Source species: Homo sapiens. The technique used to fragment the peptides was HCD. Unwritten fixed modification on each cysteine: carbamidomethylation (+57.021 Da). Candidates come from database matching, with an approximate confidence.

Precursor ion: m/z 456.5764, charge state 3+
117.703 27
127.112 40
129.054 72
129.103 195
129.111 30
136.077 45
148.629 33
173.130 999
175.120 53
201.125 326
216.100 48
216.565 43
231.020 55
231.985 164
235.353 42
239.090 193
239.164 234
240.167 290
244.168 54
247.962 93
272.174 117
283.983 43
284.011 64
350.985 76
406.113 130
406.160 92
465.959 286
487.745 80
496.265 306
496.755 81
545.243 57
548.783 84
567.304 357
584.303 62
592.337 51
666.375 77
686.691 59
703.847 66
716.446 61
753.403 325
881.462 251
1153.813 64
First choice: SLASQQSVASHPR
Assignment confidence: confident, 99%
PTMs: none | Monoisotopic mass: 1366.6953 Da | Mass error: +8.8 ppm | Cleavages seen: 8 of 12 | Organism: Homo sapiens | Precursor neutral mass: 1366.707 Da
Peaks accounted for:
175.120  y1
272.174  y2
496.265  y4
567.304  y5
666.375  y6
753.403  y7
881.462  y8
584.303  y11^2
201.125  b2
548.783  b11^2
496.755  y9-NH3^2
173.130  a2
244.168  a3
216.100  internal SQ